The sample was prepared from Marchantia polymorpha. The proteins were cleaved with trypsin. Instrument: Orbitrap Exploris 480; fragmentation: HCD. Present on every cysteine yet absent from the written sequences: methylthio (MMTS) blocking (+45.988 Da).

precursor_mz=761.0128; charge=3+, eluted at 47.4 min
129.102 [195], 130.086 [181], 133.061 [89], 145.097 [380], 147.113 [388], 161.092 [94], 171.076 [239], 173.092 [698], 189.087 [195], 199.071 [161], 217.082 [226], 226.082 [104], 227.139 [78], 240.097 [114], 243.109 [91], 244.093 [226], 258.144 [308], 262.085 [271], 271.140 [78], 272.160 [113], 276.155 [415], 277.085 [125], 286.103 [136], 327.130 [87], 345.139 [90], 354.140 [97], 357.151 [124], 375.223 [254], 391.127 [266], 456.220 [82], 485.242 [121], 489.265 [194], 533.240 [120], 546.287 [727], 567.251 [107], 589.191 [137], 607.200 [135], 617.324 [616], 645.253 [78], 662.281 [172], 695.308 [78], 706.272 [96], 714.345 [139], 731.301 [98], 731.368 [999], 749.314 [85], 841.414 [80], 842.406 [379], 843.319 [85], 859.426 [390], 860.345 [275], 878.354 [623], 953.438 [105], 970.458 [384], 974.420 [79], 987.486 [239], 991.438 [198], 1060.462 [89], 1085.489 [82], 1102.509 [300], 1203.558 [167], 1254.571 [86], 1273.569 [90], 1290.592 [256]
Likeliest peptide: TAVNM[Oxidation]ESEISTDQQNAGNVEK
Estimated confidence: 99%
Modified residues: oxidation on M5
Formula: C90H149N27O40S
Intensity explained: 89%
Bonds covered: 18 of 20
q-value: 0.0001
Protein's organism: Marchantia polymorpha
Measured neutral mass: 2280.017 Da
Matched peaks:
| m/z | ion |
|---|---|
| 731.368 | y7 |
| 546.287 | y5 |
| 173.092 | b2 |
| 878.354 | b8 |
| 617.324 | y6 |
| 276.155 | y2 |
| 859.426 | y8 |
| 147.113 | y1 |
| 970.458 | y9-NH3 |
| 145.097 | a2 |
| 842.406 | y8-NH3 |
| 258.144 | y2-H2O |
| 1102.509 | y10 |
| 860.345 | b8-H2O |
| 262.085 | internal NM[Oxidation] |
| 391.127 | internal NM[Oxidation]E |
| 1290.592 | y12 |
| 375.223 | y3 |
| 171.076 | internal ST-H2O |
| 987.486 | y9 |
| 217.082 | internal ES |
| 244.093 | internal DQ |
| 991.438 | b9 |
| 129.102 | y1-H2O |
| 189.087 | internal ST |
| 489.265 | y4 |
| 130.086 | y1-NH3 |
| 662.281 | b6 |
| 1203.558 | y11 |
| 199.071 | internal ES-H2O |
| 714.345 | y7-NH3 |
| 277.085 | internal M[Oxidation]E |
| 357.151 | internal NAGN |
| 485.242 | y9-H2O++ |
| 533.240 | b5 |
| 272.160 | b3 |
| 731.301 | b7-H2O |
| 161.092 | internal ST-CO |
| 243.109 | internal QN |
| 1273.569 | y12-NH3 |
| 345.139 | internal TDQ |
| 1060.462 | b10-H2O |
| 327.130 | internal TDQ-H2O |
| 749.314 | b7 |
| 1085.489 | y10-NH3 |
| 841.414 | y8-H2O |
| 974.420 | b9-NH3 |
| 645.253 | b6-NH3 |
| 271.140 | internal GNV |